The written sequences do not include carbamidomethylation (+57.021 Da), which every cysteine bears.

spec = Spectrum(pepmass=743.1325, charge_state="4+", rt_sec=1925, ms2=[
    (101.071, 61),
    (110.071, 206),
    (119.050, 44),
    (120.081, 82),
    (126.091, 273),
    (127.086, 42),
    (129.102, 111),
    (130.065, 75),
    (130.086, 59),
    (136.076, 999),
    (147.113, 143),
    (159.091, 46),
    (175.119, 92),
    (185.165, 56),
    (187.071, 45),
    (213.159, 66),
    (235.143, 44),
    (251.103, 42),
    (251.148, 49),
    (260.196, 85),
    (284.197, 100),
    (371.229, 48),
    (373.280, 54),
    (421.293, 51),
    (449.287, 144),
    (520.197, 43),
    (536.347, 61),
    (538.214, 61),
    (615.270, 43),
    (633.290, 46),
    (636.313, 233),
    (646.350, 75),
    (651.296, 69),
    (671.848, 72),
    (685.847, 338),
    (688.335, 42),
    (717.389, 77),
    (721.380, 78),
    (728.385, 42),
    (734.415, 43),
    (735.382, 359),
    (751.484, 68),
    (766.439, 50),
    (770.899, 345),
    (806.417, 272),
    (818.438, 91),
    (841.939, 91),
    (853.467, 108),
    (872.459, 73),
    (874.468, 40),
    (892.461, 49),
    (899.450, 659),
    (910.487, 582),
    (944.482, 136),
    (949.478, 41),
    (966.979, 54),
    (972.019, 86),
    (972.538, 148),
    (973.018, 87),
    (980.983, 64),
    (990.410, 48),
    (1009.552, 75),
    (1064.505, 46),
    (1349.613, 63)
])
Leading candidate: VLVHPECK[Acetyl]HEVVAAADYVGSTEYIIK - 99%
Chemical formula: C134H209N33O41S | Monoisotopic mass: 2968.5004 Da | Error: +0.2 ppm | Source protein: Quinolinate synthase (nadA, Q9F364) | Residues: 277-302 | Taxon: Streptomyces coelicolor | Measured neutral mass: 2968.501 Da | Order taken from the database: V1-L2, V3-H4, P5-E10, T21-E22
Interpreted peaks:
- immonium Y, 136.08
- b16++, 899.45
- y8, 910.49
- b12++, 735.38
- b13++, 770.90
- b11++, 685.85
- immonium K(ac)-NH3, 126.09
- b14++, 806.42
- b10++, 636.31
- immonium H, 110.07
- b4, 449.29
- y1, 147.11
- y1-H2O, 129.10
- y7, 853.47
- b15++, 841.94
- y2, 260.20
- y9, 1009.55
- b2, 213.16
- b17++, 980.98
- y4, 536.35
- y1-NH3, 130.09
- a2, 185.17
- y3, 373.28
- a4, 421.29
- y6, 766.44
- AD internal, 187.07

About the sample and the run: Material from Streptomyces coelicolor was analysed. Experimental condition: strain: M145; material: mycelium cells; medium: TSB with 50 mM glucose; time: log phase, 2 days. The protease used was trypsin. These are HCD spectra acquired on Q Exactive HF-X.